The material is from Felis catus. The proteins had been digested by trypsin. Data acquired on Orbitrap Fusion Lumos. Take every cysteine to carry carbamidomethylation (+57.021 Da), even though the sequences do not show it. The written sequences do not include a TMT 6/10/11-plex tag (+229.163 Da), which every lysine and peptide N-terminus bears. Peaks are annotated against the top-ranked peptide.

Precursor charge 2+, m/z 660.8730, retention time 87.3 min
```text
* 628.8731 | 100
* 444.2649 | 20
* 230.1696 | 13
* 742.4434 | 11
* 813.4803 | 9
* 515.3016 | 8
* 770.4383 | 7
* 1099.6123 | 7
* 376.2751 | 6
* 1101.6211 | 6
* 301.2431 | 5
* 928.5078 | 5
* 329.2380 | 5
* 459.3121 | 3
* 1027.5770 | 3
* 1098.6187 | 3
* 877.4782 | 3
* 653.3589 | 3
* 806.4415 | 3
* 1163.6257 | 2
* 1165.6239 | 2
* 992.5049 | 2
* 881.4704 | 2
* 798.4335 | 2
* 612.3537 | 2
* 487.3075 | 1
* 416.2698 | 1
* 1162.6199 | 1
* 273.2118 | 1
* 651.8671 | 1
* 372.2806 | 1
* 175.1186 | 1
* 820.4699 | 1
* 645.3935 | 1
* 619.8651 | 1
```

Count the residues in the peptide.
The peptide is 7 residues long.

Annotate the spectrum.
* 376.2751 = y1 +K
* 806.4415 = y4 +PWM(ox)
* 877.4782 = y5 +A
* 992.5049 = y6 +D
* 329.2380 = b1 +V
* 444.2649 = b2 +D
* 515.3016 = b3 +A
* 612.3537 = b4 +P
* 798.4335 = b5 +W
* 459.3121 = y2-CH4SO
* 645.3935 = y3-CH4SO
* 742.4434 = y4-CH4SO
* 813.4803 = y5-CH4SO
* 928.5078 = y6-CH4SO
* 881.4704 = b6-CH4SO
* 301.2431 = a1
* 416.2698 = a2
* 487.3075 = a3
* 770.4383 = a5
* 628.8731 = prec-CH4SO^2
* 651.8671 = prec-H2O^2
* 230.1696 = cleaved tag

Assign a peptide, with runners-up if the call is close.
1) VDAPWM(ox)K | 99%

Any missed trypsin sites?
None present.

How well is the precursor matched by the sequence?
Calc. m/z 660.8729, error +0.1 ppm.

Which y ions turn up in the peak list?
y1, y4, y5 and y6.

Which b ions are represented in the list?
b1, b2, b3, b4 and b5.